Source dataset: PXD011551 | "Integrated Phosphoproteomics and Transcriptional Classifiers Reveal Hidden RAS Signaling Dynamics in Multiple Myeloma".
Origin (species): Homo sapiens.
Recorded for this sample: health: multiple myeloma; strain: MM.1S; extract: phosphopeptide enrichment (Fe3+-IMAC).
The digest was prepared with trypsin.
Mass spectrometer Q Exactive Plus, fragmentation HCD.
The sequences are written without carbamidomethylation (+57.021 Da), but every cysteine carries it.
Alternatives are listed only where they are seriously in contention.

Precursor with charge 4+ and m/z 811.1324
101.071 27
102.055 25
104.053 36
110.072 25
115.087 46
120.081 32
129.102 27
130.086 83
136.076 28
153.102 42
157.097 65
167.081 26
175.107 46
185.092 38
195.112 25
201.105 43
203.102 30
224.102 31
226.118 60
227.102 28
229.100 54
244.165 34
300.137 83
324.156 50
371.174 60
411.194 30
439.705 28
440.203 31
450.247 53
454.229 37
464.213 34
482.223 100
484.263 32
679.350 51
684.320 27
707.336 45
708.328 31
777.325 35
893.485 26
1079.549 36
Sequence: TTPPESAPQNGPSPMAALMSVADTLGTAHS[+79.9663]PK - fairly confident, 90%
Modified residues: phosphorylation on S30; Calculated monoisotopic mass: 3240.4832 Da; Error: +5.3 ppm; Intensity explained: 60%; Bond coverage: 4 of 31; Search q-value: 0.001; Source protein: Probable E3 ubiquitin-protein ligase IRF2BPL (IRF2BPL, Q9H1B7); Precursor neutral mass: 3240.500 Da
Peak assignments:
| m/z | ion |
|---|---|
| 101.071 | Imm-Q |
| 102.055 | Imm-E |
| 104.053 | Imm-M |
| 110.072 | Imm-H |
| 129.102 | y1-H2O |
| 130.086 | y1-NH3 |
| 157.097 | y3-H3PO4^2 |
| 175.107 | a2 |
| 185.092 | b2-H2O |
| 203.102 | b2 |
| 244.165 | y2 |
| 300.137 | int PMA |
| 324.156 | int PPE |
| 371.174 | int PMAA |
| 450.247 | y4-H3PO4 |
| 482.223 | int PPESA |
| 484.263 | int PMAAL |
| 679.350 | y7-H3PO4 |
| 684.320 | b7 |
| 777.325 | y7 |
| 893.485 | y9-H3PO4 |
| 1079.549 | y11-H3PO4 |